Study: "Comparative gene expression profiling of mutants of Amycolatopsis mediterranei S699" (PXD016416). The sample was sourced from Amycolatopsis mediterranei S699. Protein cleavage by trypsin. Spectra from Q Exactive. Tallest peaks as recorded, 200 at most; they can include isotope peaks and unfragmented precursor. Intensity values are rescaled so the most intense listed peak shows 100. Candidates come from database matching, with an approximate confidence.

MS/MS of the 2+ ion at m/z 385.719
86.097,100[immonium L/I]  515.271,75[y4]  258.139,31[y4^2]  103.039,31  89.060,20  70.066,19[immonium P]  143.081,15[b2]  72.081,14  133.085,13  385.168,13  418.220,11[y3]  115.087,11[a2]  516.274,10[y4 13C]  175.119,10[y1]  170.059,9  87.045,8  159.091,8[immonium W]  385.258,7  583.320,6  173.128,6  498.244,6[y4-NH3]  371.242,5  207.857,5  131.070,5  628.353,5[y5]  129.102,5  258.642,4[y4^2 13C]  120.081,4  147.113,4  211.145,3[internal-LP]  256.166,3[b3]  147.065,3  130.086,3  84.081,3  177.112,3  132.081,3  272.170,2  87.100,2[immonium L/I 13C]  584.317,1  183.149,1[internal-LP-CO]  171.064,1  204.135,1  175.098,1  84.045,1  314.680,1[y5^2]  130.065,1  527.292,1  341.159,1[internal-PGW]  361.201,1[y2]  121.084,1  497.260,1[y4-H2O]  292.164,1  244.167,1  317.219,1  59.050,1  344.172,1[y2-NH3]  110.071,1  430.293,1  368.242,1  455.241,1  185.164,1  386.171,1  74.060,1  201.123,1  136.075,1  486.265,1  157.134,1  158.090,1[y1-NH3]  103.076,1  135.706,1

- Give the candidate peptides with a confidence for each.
  AALPGWR - confident

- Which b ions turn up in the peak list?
  b2 and b3.

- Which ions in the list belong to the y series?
  y1, y2, y3, y4 and y5.